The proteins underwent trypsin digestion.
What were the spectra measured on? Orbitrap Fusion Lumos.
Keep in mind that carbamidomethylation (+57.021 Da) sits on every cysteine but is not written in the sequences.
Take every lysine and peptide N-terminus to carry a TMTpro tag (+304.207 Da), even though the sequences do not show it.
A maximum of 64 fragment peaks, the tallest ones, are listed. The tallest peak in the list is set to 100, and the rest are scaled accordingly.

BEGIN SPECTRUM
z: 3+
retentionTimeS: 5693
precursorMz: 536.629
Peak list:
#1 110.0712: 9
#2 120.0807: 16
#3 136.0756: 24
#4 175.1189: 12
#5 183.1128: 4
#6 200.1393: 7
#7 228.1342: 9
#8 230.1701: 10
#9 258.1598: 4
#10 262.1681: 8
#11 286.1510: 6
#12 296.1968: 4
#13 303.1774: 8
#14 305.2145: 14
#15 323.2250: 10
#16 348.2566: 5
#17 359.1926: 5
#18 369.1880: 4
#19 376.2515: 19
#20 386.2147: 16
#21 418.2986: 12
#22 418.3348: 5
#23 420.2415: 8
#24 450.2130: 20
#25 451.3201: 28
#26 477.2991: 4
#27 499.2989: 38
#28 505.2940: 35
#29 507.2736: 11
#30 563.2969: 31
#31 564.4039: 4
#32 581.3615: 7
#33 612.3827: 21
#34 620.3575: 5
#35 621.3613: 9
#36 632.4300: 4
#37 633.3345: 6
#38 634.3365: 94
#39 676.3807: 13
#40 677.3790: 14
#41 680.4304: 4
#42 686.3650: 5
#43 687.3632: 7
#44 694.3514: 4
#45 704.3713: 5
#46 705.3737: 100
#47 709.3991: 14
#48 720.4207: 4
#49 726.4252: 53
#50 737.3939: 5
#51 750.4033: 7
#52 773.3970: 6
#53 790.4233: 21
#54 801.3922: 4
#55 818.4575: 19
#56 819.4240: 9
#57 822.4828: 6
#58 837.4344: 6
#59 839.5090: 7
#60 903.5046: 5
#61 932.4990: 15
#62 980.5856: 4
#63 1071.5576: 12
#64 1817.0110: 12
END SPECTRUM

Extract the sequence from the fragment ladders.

The 3+ precursor at m/z 536.629 corresponds to a neutral mass of 1606.865 Da.

The y ions, taken from the C-terminus, build up from water plus a proton (19.018):
y1 175.1189: +156.1011 = R
y2 303.1774: +128.0585 = Q
y3 450.2130: +147.0356 = M(+15.99)
y4 563.2969: +113.0839 = L/I
y5 676.3807: +113.0838 = L/I
y6 790.4233: +114.0426 = N
y7 903.5046: +113.0813 = L/I
From: last y ion; to: whole peptide (MH+); difference: 704.37 = a gap that this step does not resolve

b fragments, read from the N-terminus, starting with one proton (1.007):
b1 376.2515: +375.2442 = A with the terminal +304.21
b2 505.2940: +129.0425 = E
b3 634.3365: +129.0425 = E
b4 705.3737: +71.0372 = A
b5 818.4575: +113.0838 = L/I
b6 932.4990: +114.0415 = N

AEEALNLLM[Oxidation]QR, calculated mass 1606.867 Da, is the peptide that was matched. The ladders do not distinguish L from I.

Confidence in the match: 0.99
Peak labels:
175.1189 y1
200.1393 int(LN-CO)
228.1342 int(LN)
286.1510 y2-NH3
303.1774 y2
305.2145 intact tag
348.2566 a1
376.2515 b1
386.2147 y3-CH4SO
450.2130 y3
477.2991 a2
499.2989 y4-CH4SO
505.2940 b2
563.2969 y4
612.3827 y5-CH4SO
634.3365 b3
676.3807 y5
677.3790 a4
687.3632 b4-H2O
705.3737 b4
726.4252 y6-CH4SO
773.3970 y6-NH3
790.4233 y6
818.4575 b5
839.5090 y7-CH4SO
903.5046 y7
932.4990 b6